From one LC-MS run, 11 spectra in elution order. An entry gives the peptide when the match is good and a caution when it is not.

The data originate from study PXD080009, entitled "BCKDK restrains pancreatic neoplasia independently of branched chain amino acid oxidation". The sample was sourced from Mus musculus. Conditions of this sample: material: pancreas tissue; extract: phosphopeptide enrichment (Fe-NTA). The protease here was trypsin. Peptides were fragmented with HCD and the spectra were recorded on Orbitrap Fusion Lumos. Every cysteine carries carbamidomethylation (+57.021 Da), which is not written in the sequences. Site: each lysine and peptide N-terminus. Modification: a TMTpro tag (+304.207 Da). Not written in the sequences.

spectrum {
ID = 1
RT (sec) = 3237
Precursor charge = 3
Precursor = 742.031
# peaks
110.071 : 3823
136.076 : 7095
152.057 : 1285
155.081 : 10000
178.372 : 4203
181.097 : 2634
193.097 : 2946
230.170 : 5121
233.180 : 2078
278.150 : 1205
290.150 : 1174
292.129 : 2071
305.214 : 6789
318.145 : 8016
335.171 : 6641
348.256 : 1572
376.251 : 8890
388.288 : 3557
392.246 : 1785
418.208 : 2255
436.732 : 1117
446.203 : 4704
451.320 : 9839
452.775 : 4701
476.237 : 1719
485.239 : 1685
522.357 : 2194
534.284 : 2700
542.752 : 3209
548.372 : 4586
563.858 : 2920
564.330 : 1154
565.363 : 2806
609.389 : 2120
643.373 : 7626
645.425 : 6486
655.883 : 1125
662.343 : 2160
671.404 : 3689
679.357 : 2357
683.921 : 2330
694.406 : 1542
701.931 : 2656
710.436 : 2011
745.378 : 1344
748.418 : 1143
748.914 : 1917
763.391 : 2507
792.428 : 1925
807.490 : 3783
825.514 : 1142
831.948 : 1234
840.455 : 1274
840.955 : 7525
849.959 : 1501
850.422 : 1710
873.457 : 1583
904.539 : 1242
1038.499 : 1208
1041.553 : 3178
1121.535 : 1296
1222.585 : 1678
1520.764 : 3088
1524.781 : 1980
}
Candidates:
- SATDGNTSTT(+79.97)PPTSAK (toss-up)
- SATDGNTST(+79.97)TPPTSAK (long shot)
- SATDGNTS(+79.97)TTPPTSAK (long shot)
These differ only in where the modification sits.
Organism: Mus musculus
Fragment assignments (top candidate): 451.32 -> y1, 305.21 -> cleaved tag, 452.78 -> y6^2, 807.49 -> y5, 679.36 -> b4, 522.36 -> y2, 609.39 -> y3, 710.44 -> y4, 392.25 -> b1, 850.42 -> b6, 1222.59 -> b10-H3PO4, 1121.54 -> b9-H2O, 904.54 -> y6, 1038.50 -> b8, 564.33 -> b3

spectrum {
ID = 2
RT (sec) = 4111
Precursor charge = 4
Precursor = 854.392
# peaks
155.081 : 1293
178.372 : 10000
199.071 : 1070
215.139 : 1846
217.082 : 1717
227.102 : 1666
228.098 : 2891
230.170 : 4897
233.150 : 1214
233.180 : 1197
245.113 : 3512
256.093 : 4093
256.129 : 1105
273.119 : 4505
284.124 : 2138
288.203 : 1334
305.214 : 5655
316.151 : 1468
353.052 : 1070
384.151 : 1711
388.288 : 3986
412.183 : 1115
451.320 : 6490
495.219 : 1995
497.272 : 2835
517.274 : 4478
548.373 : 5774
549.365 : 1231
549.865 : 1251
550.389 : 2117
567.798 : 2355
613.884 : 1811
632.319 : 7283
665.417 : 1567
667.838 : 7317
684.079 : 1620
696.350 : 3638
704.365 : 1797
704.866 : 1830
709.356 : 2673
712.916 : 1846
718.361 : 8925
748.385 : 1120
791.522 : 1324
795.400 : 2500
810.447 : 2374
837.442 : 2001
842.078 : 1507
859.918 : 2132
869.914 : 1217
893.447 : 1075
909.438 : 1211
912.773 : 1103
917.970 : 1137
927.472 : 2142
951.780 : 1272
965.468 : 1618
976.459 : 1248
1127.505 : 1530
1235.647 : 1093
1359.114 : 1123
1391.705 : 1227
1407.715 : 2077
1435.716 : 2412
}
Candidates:
- RTPMQDTEATPGEQT(+79.97)PDRPQSGSGGSELT (toss-up)
- RTPMQDTEATPGEQTPDRPQSGSGGS(+79.97)ELT (long shot)
- RTPMQDTEATPGEQTPDRPQSGS(+79.97)GGSELT (long shot)
- RTPMQDTEATPGEQTPDRPQS(+79.97)GSGGSELT (long shot)
These differ only in where the modification sits.
Organism: Mus musculus
Fragment assignments (top candidate): 718.36 -> b10^2, 667.84 -> b9^2, 632.32 -> b8^2, 305.21 -> cleaved tag, 273.12 -> int(QSG), 517.27 -> b6^2, 709.36 -> b10-H2O^2, 795.40 -> b12^2, 1435.72 -> b10, 567.80 -> b7^2, 284.12 -> int(PGE), 859.92 -> b13^2, 1407.72 -> a10, 215.14 -> y2-H2O, 965.47 -> b15-H3PO4^2, 233.15 -> y2, 412.18 -> int(PGEQ), 256.13 -> int(TPG)

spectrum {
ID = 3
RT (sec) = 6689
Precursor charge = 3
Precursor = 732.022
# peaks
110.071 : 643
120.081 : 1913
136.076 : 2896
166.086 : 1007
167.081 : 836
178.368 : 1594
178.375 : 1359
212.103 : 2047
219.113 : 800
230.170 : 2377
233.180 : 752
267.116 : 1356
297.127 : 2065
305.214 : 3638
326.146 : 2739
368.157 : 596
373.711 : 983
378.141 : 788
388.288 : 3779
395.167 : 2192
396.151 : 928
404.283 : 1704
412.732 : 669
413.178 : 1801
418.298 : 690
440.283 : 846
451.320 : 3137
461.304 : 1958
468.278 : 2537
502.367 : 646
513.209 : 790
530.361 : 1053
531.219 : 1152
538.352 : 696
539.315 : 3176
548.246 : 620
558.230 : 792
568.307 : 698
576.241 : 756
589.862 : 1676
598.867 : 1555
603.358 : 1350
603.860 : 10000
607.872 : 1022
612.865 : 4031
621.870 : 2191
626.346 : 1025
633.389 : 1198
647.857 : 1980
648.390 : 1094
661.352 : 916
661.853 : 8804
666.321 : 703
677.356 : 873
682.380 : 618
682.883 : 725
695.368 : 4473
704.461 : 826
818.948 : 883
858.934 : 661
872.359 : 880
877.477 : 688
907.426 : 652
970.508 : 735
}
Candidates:
- YASS(+79.97)PKPNNSYMF (near certain)
Chemical formula: C84[13C]14H147N18[15N]4O30PS | Calculated monoisotopic mass: 2193.0463 Da | Share of listed intensity explained: 41% | Bonds covered: 6 of 12 | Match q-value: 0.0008 | Organism: Mus musculus | Termini: one end was not made by the enzyme
Fragment assignments: 661.85 -> b6^2, 695.37 -> b4-H3PO4, 612.87 -> b6-H3PO4^2, 305.21 -> cleaved tag, 539.32 -> b2, 136.08 -> imm Y, 326.15 -> int(PNN), 468.28 -> b1, 297.13 -> y2, 120.08 -> imm F, 413.18 -> int(PNNS), 626.35 -> b3, 166.09 -> y1, 818.95 -> b10-H3PO4^2, 872.36 -> y7, 440.28 -> a1, 576.24 -> int(PNNSY), 858.93 -> b10-H2O^2

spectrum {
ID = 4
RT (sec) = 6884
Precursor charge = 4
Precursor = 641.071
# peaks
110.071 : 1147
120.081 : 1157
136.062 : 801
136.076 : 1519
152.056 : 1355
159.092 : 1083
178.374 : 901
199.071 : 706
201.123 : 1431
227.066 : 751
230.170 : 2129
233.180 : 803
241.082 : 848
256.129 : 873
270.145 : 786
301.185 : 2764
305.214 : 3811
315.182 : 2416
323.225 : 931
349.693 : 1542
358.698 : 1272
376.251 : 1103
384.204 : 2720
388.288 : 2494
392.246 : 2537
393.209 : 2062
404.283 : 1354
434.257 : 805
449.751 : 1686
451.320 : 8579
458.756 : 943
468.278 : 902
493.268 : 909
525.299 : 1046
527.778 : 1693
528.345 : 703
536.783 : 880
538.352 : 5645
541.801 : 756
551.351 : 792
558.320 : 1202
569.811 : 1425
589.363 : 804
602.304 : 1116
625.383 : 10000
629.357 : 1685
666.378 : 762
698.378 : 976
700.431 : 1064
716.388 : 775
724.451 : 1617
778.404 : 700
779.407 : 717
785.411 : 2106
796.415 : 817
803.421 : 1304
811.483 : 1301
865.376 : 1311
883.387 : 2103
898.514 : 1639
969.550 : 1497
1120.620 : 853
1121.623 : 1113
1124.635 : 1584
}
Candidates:
- SPS(+79.97)ASSLSSMSSVASSVSSK (very likely)
Chemical formula: C90[13C]14H180N23[15N]4O42PS | Calculated monoisotopic mass: 2560.2589 Da | Share of listed intensity explained: 43% | Bonds covered: 8 of 19 | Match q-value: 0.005 | Organism: Mus musculus
Fragment assignments: 625.38 -> y3, 451.32 -> y1, 538.35 -> y2, 305.21 -> cleaved tag, 392.25 -> b1, 883.39 -> b6-H2O, 629.36 -> b4-H3PO4, 898.51 -> y6, 724.45 -> y4, 969.55 -> y7, 569.81 -> y9-NH3^2, 803.42 -> b6-H3PO4, 811.48 -> y5, 558.32 -> b3-H3PO4, 716.39 -> b5-H3PO4

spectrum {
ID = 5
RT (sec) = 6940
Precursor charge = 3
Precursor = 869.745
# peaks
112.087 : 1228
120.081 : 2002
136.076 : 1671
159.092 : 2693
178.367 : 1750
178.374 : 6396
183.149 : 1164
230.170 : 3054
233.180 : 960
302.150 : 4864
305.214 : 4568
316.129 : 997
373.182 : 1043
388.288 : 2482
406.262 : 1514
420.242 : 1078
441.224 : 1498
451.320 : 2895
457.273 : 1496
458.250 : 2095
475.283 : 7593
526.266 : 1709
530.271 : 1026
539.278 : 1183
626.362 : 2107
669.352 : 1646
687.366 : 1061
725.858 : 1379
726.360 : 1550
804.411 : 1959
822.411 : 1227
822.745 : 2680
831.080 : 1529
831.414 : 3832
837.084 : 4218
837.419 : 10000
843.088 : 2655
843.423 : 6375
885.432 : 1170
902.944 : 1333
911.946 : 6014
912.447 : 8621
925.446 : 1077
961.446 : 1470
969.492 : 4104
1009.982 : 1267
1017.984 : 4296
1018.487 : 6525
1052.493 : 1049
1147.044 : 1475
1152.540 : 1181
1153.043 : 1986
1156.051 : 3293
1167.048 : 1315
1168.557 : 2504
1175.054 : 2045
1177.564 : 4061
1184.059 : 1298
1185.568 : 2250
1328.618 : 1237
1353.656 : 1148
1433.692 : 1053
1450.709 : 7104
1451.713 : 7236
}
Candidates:
- TS(+79.97)PDSERPPASEPVWERPW (near certain)
Chemical formula: C107[13C]7H169N28[15N]2O38P | Calculated monoisotopic mass: 2606.2127 Da | Share of listed intensity explained: 55% | Bonds covered: 9 of 18 | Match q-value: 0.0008 | Organism: Mus musculus | Termini: one end was not made by the enzyme
Fragment assignments: 837.42 -> precursor-H3PO4^3 M+1, 912.45 -> y15^2 M+1, 475.28 -> b2-H3PO4, 1451.71 -> y12 M+1, 1450.71 -> y12, 1018.49 -> y17^2 M+1, 911.95 -> y15^2, 302.15 -> y2, 305.21 -> cleaved tag, 1017.98 -> y17^2, 837.08 -> precursor-H3PO4^3, 969.49 -> y7, 159.09 -> imm W, 1185.57 -> y9, 458.25 -> y3, 726.36 -> y12^2 M+1, 406.26 -> b1, 441.22 -> y3-NH3, 725.86 -> y12^2, 902.94 -> y15-H2O^2, 112.09 -> imm R-NH3, 1353.66 -> y11, 687.37 -> b4-H3PO4, 1433.69 -> y12-NH3, 1052.49 -> y18-H3PO4^2, 373.18 -> int(SER), 530.27 -> b7-H3PO4^2

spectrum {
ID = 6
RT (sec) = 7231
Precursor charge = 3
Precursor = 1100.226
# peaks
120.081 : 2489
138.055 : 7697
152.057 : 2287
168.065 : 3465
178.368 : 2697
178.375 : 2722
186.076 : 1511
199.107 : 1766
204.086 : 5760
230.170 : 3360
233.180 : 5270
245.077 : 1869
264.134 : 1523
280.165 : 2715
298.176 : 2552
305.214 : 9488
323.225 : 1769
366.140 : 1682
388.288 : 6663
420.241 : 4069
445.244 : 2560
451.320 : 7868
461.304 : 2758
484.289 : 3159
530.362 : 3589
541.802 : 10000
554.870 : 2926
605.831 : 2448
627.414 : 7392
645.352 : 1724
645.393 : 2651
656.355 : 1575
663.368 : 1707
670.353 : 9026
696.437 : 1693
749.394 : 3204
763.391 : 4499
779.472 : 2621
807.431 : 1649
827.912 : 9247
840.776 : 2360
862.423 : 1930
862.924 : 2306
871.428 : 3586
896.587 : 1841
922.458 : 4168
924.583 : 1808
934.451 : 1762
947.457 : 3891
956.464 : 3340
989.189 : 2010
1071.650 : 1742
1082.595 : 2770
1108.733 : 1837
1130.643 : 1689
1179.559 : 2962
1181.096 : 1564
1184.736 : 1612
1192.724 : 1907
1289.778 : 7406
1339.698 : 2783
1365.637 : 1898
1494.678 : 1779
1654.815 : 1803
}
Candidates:
- DKDDQEWESTS(+79.97)PPKPTVFIS (likely)
- DKDDQEWES(+79.97)TSPPKPTVFIS (long shot)
- DKDDQEWEST(+79.97)SPPKPTVFIS (long shot)
These differ only in where the modification sits.
Organism: Mus musculus
Fragment assignments (top candidate): 541.80 -> b4^2, 305.21 -> cleaved tag, 827.91 -> b8^2, 670.35 -> b6^2, 1289.78 -> y9, 627.41 -> int(PPK), 763.39 -> b7^2, 420.24 -> b1, 871.43 -> b9^2, 956.46 -> b11-H3PO4^2, 484.29 -> b3^2, 1339.70 -> b6, 1082.60 -> b4, 280.17 -> int(PTV-H2O), 645.39 -> y9^2, 445.24 -> int(PTVF), 298.18 -> int(PTV), 120.08 -> imm F, 605.83 -> b5^2, 862.92 -> b9-NH3^2, 862.42 -> b9-H2O^2, 1192.72 -> y8, 924.58 -> int(PPKPTV), 1654.82 -> b8, 663.37 -> y6

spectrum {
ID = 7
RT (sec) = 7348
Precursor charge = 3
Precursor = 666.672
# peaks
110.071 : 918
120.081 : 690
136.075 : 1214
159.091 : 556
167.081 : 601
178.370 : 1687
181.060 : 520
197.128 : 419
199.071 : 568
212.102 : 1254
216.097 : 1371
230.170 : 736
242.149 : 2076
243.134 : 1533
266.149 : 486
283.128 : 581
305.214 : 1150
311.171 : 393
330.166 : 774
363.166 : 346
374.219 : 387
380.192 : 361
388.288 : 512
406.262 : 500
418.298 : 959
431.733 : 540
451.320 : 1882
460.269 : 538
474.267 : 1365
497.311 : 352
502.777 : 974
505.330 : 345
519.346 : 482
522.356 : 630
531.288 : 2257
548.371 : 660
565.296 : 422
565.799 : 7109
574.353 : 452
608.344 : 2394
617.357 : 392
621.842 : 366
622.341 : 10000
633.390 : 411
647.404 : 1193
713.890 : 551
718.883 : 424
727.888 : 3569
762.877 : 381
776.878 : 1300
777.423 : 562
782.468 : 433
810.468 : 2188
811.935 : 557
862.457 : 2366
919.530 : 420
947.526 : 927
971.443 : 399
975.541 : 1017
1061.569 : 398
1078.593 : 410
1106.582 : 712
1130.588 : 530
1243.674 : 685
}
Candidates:
- LTQYHGGS(+79.97)LPNVSQL (near certain)
Chemical formula: C79[13C]7H138N21[15N]2O29P | Calculated monoisotopic mass: 1996.9944 Da | Share of listed intensity explained: 65% | Bonds covered: 8 of 14 | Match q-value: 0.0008 | Organism: Mus musculus | Termini: one end was not made by the enzyme
Fragment assignments: 622.34 -> b9-H3PO4^2, 565.80 -> b8-H3PO4^2, 727.89 -> b11-H3PO4^2, 531.29 -> b7^2, 810.47 -> b4, 242.15 -> y2-H2O, 243.13 -> y2-NH3, 216.10 -> int(SQ), 474.27 -> b5^2, 776.88 -> b11^2, 212.10 -> int(PN), 136.08 -> imm Y, 647.40 -> b3, 305.21 -> cleaved tag, 502.78 -> b6^2, 418.30 -> b1, 947.53 -> b5, 110.07 -> imm H, 330.17 -> y3-NH3, 1243.67 -> b9-H3PO4, 777.42 -> b12-H3PO4^2, 1130.59 -> b8-H3PO4, 519.35 -> b2, 782.47 -> a4, 919.53 -> a5, 1061.57 -> b7, 311.17 -> int(PNV)

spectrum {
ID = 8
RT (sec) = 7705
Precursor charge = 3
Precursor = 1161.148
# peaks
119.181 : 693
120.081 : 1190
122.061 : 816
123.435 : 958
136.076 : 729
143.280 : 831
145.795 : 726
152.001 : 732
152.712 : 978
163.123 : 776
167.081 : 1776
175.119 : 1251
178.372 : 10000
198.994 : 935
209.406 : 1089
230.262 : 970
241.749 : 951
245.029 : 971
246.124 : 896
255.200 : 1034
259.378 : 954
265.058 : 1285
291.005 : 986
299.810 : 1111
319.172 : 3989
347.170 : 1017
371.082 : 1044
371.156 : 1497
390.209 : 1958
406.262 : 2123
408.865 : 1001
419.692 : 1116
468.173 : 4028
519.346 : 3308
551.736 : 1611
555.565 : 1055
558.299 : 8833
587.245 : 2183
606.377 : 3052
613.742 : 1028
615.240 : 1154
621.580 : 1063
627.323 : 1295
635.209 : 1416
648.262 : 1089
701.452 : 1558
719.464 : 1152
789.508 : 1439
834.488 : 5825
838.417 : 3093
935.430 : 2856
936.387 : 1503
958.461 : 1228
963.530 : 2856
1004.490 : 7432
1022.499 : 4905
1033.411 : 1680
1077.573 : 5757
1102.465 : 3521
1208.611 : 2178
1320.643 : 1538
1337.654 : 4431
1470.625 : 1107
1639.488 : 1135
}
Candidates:
- TISIDENMEPS(+79.97)PTGDFYPS(+79.97)PNS(+79.97)PAAGSR (likely)
- TISIDENMEPSPT(+79.97)GDFYPS(+79.97)PNS(+79.97)PAAGSR (long shot)
- TISIDENMEPSPTGDFY(+79.97)PS(+79.97)PNS(+79.97)PAAGSR (long shot)
These differ only in where the modification sits.
Fragment assignments (top candidate): 558.30 -> y6, 834.49 -> b5, 1077.57 -> b7, 1337.65 -> b9, 319.17 -> y3, 1102.47 -> y11-H3PO4, 519.35 -> b2, 838.42 -> y9-H3PO4, 606.38 -> b3, 963.53 -> b6, 1208.61 -> b8, 406.26 -> b1, 390.21 -> y4, 551.74 -> y11-H3PO4^2, 701.45 -> b4-H2O, 936.39 -> y9, 371.16 -> int(PTGD), 635.21 -> int(PS(+79.97)PTGD), 627.32 -> y7-H3PO4, 265.06 -> int(PS(+79.97)), 175.12 -> y1, 120.08 -> imm F, 719.46 -> b4, 136.08 -> imm Y

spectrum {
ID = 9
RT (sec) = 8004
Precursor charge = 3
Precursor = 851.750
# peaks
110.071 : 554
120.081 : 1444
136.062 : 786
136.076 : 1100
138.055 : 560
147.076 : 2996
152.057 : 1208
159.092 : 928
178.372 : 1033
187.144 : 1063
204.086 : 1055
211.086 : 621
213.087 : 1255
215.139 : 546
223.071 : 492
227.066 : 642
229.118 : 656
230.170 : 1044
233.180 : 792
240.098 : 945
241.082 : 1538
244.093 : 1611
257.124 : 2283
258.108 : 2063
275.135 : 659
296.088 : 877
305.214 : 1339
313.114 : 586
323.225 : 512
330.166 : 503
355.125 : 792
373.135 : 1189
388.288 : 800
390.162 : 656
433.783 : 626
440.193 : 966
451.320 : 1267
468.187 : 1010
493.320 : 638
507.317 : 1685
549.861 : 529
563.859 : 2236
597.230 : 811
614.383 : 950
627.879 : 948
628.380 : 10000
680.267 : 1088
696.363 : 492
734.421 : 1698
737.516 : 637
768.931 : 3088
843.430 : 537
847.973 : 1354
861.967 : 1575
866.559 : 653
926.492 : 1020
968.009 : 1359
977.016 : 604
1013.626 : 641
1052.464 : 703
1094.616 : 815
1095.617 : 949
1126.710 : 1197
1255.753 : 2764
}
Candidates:
- KEFLEPDS(+79.97)WETLDQQ (near certain)
Chemical formula: C99[13C]14H172N21[15N]4O39P | Calculated monoisotopic mass: 2552.2333 Da | Share of listed intensity explained: 61% | Bonds covered: 9 of 14 | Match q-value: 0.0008 | Organism: Mus musculus | Termini: one end was not made by the enzyme
Fragment assignments: 628.38 -> b5^2, 768.93 -> b8-H3PO4^2, 147.08 -> y1, 1255.75 -> b5, 257.12 -> y2-H2O, 563.86 -> b4^2, 258.11 -> y2-NH3, 734.42 -> b7^2, 507.32 -> b3^2, 244.09 -> int(DQ), 861.97 -> b9-H3PO4^2, 120.08 -> imm F, 305.21 -> cleaved tag, 213.09 -> int(PD), 1126.71 -> b4, 373.14 -> y3-NH3, 187.14 -> int(TL-CO), 926.49 -> b10-H3PO4^2, 159.09 -> imm W, 275.14 -> y2, 229.12 -> int(LD), 390.16 -> y3, 866.56 -> b2, 1013.63 -> b3, 737.52 -> b1, 433.78 -> b2^2, 977.02 -> b11-H3PO4^2, 215.14 -> int(TL), 330.17 -> int(TLD)

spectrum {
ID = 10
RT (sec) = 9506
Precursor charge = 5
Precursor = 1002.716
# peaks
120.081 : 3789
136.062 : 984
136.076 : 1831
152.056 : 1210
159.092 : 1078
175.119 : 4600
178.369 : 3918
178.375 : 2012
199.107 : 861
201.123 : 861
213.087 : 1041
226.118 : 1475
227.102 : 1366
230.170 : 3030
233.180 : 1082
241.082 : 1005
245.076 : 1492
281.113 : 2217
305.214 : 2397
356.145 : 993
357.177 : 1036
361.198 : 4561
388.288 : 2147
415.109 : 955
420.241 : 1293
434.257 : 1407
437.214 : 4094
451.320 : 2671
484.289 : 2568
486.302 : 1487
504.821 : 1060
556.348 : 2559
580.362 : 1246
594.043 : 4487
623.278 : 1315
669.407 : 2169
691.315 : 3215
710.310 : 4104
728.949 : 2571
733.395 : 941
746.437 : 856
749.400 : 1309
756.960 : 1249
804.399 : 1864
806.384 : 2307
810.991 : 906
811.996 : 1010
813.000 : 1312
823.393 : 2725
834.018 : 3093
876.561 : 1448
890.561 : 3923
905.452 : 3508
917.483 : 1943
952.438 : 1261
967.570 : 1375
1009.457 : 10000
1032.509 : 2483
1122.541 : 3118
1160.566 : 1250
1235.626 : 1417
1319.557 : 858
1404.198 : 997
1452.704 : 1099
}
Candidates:
- DKDGKPLLPEPEETSKSLS(+79.97)ES(+79.97)ELIGELSADFDR with an M+1 precursor (long shot)
- DKDGKPLLPEPEETSKS(+79.97)LSES(+79.97)ELIGELSADFDR with an M+1 precursor (long shot)
- DKDGKPLLPEPEETS(+79.97)KSLSES(+79.97)ELIGELSADFDR with an M+1 precursor (long shot)
- DKDGKPLLPEPEETS(+79.97)KSLS(+79.97)ESELIGELSADFDR with an M+1 precursor (long shot)
These differ only in where the modification sits.
Fragment assignments (top candidate): 1009.46 -> y9, 175.12 -> y1, 594.04 -> b8^3, 710.31 -> y6, 437.21 -> y3, 890.56 -> b8^2, 120.08 -> imm F, 1122.54 -> y10, 834.02 -> b7^2, 823.39 -> y7, 728.95 -> b5^2, 484.29 -> b3^2, 556.35 -> b7^3, 305.21 -> cleaved tag, 669.41 -> b10^3, 486.30 -> b5^3, 1235.63 -> y11, 967.57 -> b3, 227.10 -> int(PE), 623.28 -> y5, 420.24 -> b1, 952.44 -> y8, 356.15 -> int(EPE), 199.11 -> int(PE-CO), 201.12 -> int(SL)

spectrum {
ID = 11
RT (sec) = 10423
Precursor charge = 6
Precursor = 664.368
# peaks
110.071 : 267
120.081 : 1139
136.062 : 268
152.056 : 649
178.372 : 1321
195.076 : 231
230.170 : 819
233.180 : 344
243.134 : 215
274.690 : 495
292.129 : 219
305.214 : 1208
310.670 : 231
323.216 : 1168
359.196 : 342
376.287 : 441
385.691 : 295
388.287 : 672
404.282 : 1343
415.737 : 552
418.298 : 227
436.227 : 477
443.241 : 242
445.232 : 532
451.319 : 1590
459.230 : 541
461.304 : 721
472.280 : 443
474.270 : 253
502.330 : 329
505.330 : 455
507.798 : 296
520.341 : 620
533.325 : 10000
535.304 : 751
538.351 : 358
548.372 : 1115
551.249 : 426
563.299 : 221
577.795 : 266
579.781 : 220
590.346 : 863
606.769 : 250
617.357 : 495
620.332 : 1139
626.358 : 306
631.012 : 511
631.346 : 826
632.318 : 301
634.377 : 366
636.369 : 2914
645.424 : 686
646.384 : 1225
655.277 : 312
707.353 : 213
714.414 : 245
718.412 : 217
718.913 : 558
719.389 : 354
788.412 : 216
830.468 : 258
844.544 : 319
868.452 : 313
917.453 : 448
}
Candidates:
- NSNPIIAELSQAMNSGTVLSKPS(+79.97)PPLPPK with an M+1 precursor (long shot)
- NSNPIIAELS(+79.97)QAMNSGTVLSKPSPPLPPK with an M+1 precursor (long shot)
- NSNPIIAELSQAMNS(+79.97)GTVLSKPSPPLPPK with an M+1 precursor (long shot)
- NSNPIIAELSQAMNSGTVLS(+79.97)KPSPPLPPK with an M+1 precursor (long shot)
These differ only in where the modification sits.
Fragment assignments (top candidate): 451.32 -> y1, 305.21 -> cleaved tag, 323.22 -> y3^2, 620.33 -> b3, 548.37 -> y2, 645.42 -> y3, 274.69 -> y2^2, 830.47 -> b5